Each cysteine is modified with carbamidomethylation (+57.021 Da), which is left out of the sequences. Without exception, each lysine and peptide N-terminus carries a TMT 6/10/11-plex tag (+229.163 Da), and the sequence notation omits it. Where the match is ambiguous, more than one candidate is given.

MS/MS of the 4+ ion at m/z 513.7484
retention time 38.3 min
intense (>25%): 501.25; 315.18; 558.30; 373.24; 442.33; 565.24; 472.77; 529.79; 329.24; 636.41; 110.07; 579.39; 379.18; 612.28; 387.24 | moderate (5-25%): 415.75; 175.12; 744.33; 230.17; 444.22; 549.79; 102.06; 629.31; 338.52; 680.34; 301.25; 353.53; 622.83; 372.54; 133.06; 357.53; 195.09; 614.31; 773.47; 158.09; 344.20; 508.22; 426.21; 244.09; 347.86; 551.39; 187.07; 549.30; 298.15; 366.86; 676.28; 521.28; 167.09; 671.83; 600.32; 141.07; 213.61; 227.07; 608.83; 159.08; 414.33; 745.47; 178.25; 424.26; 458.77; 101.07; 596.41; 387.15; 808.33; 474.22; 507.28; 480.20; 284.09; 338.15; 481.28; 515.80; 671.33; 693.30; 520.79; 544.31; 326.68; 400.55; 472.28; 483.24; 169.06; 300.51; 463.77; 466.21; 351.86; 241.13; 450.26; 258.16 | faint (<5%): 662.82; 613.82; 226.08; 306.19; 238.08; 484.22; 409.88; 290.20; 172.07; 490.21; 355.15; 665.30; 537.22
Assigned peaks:
| m/z | ion |
|---|---|
| 175.12 | y(1) +R |
| 379.18 | y(3) +GM[+15.9949] |
| 508.22 | y(4) +E |
| 565.24 | y(5) +G |
| 693.30 | y(6) +Q |
| 808.33 | y(7) +D |
| 329.24 | b(1) +V |
| 442.33 | b(2) +I |
| 579.39 | b(3) +H |
| 290.20 | b(3)^2+ |
| 636.41 | b(4) +G |
| 773.47 | b(5) +H |
| 387.24 | b(5)^2+ |
| 415.75 | b(6)^2+ +G |
| 472.77 | b(7)^2+ +N |
| 529.79 | b(8)^2+ +N |
| 353.53 | b(8)^3+ |
| 558.30 | b(9)^2+ +G |
| 372.54 | b(9)^3+ |
| 622.83 | b(10)^2+ +E |
| 680.34 | b(11)^2+ +D |
| 158.09 | y(1)-NH3 |
| 258.16 | y(2)-CH4SO |
| 315.18 | y(3)-CH4SO |
| 444.22 | y(4)-CH4SO |
| 490.21 | y(4)-H2O |
| 501.25 | y(5)-CH4SO |
| 629.31 | y(6)-CH4SO |
| 676.28 | y(6)-NH3 |
| 338.15 | y(6)-H2O^2+ |
| 744.33 | y(7)-CH4SO |
| 463.77 | b(7)-H2O^2+ |
| 520.79 | b(8)-H2O^2+ |
| 521.28 | b(8)-NH3^2+ |
| 549.30 | b(9)-H2O^2+ |
| 549.79 | b(9)-NH3^2+ |
| 613.82 | b(10)-H2O^2+ |
| 614.31 | b(10)-NH3^2+ |
| 671.33 | b(11)-H2O^2+ |
| 671.83 | b(11)-NH3^2+ |
| 301.25 | a(1) |
| 414.33 | a(2) |
| 551.39 | a(3) |
| 745.47 | a(5) |
| 159.08 | int(GE-CO) |
| 167.09 | int(HG-CO) |
| 169.06 | int(GE-H2O) |
| 172.07 | int(GN) |
| 187.07 | int(GE) |
| 195.09 | int(HG) |
| 244.09 | int(DQ) |
| 101.07 | immonium Q |
| 102.06 | immonium E |
| 110.07 | immonium H |
| 230.17 | intact tag |
Match: VIHGHGNNGEDQGEGM[+15.9949]R (very high, 99%)
Formula: C79[13C]4H131N28[15N]O30S | Backbone bonds with an ion: 15 of 16 | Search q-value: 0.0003 | Protein match: Lipid II isoglutaminyl synthase (glutamine-hydrolyzing) subunit GatD (gatD, B8G284) | Neutral mass: 2050.964 Da | Stretches of unproven order: G15-M16

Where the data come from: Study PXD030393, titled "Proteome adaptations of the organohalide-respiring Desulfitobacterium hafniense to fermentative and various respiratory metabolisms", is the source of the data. Source species: Desulfitobacterium hafniense DCB-2. Conditions of this sample: strain: DCB-2; material: cells; extract: OFF-Gel peptide fraction; fraction: 05. Protease for the digest: trypsin. Acquisition details: instrument Orbitrap Fusion Lumos, fragmentation HCD.